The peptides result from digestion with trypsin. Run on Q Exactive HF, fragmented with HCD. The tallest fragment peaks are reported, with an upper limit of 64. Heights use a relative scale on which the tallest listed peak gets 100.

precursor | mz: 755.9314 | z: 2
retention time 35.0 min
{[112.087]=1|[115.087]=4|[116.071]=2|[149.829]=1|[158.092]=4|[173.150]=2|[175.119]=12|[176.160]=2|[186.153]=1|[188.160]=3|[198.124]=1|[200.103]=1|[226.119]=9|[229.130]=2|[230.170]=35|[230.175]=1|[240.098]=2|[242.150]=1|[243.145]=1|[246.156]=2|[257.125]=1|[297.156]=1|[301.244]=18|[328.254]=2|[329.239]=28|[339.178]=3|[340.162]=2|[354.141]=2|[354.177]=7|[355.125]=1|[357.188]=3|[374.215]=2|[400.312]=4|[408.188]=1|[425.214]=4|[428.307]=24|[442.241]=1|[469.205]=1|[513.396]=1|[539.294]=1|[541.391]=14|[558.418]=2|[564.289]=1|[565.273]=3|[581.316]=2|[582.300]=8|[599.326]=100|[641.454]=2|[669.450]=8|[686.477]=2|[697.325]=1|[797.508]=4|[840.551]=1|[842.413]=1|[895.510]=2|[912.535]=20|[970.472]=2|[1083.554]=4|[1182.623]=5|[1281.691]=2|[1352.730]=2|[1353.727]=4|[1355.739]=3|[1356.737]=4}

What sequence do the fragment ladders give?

The precursor appears at m/z 755.9314 with charge 2+; its neutral mass is 1509.848 Da.

Beginning at water plus a proton (19.018), read the y ions from the C-terminus:
y1 175.119: +156.101 = R
y2 246.156: +71.037 = A
y3 374.215: +128.059 = Q
y5 599.326: +225.111 = a mass that would fit P + Q
y7 842.413: +243.087 = a mass that would fit D + Q, or E + N, or G + W
y8 970.472: +128.059 = Q
y9 1083.554: +113.082 = L/I
y10 1182.623: +99.069 = V
Interval from the last y ion to the full peptide (MH+): 328.23 = V with the terminal +229.16

Reading the b ions from the N-terminus, with a proton (1.007) as the start:
b1 329.239: +328.232 = V with the terminal +229.16
b2 428.307: +99.068 = V
b3 541.391: +113.084 = L/I
b4 669.450: +128.059 = Q
b5 797.508: +128.058 = Q
b6 912.535: +115.027 = D

So far the sequence reads [+229.1629]-VVLQQD[225.111 Da]QAR, with masses in place of the unread parts. Read L as L or I.

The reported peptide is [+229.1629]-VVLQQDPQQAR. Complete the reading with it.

PQ weighs 225.111, for the gap of 225.111.
The peptide's calculated mass is 1509.847 Da.

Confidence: almost certain
Fragment assignments: Imm-R-NH3 112.087, y(1)-NH3 158.092, y(1) 175.119, int(PQ-CO) 198.124, int(QA) 200.103, int(PQ) 226.119, y(2)-NH3 229.130, cleaved tag 230.170, int(LQ) 242.150, y(2) 246.156, int(QQ) 257.125, a(1) 301.244, b(1) 329.239, int(PQQ) 354.177, y(3)-NH3 357.188, y(3) 374.215, a(2) 400.312, int(PQQA) 425.214, b(2) 428.307, int(QQDP) 469.205, a(3) 513.396, b(3) 541.391, y(5)-NH3 582.300, y(5) 599.326, a(4) 641.454, b(4) 669.450, y(6)-NH3 697.325, b(5) 797.508, y(7) 842.413, b(6)-NH3 895.510, b(6) 912.535, y(8) 970.472, y(9) 1083.554, y(10) 1182.623